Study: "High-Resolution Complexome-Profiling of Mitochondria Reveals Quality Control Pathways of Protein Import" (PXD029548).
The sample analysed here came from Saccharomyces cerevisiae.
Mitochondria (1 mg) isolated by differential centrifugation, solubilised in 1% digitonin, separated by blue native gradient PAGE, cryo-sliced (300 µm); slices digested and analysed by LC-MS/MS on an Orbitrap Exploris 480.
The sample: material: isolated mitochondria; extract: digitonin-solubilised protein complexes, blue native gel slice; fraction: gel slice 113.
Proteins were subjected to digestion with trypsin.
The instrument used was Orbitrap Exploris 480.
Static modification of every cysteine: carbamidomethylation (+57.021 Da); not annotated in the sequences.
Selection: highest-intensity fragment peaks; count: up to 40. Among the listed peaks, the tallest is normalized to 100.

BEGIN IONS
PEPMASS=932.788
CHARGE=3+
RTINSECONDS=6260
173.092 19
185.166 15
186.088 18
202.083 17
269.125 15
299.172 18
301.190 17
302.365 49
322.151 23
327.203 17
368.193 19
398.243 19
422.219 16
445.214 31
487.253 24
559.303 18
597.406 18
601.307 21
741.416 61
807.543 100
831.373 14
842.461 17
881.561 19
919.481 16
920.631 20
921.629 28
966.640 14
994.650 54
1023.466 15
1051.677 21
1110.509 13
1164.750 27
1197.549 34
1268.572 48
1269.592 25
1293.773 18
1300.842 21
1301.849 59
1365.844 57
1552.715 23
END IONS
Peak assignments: b(2) 173.092 | y(3) 301.190 | b(5) 487.253 | y(5) 601.307 | y(8) 1023.466 | y(9) 1110.509 | y(10) 1197.549 | y(11) 1268.572 | y(14) 1552.715
Top hit: ATSNICTAQALLANVASSYCVYHGPK (90%)
Formula: C120H190N34O39S2
Calculated monoisotopic mass: 2795.3371 Da
Intensity explained: 20%
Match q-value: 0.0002
From protein: Glycine dehydrogenase (decarboxylating), mitochondrial (GCV2, P49095)
Protein positions: 395-420
Species: Saccharomyces cerevisiae
Precursor neutral mass: 2795.342 Da
Order taken from the database: A1-T2, S3-I5, C6-L12, A13-V15, Y19-V21, Y22-H23, G24-K26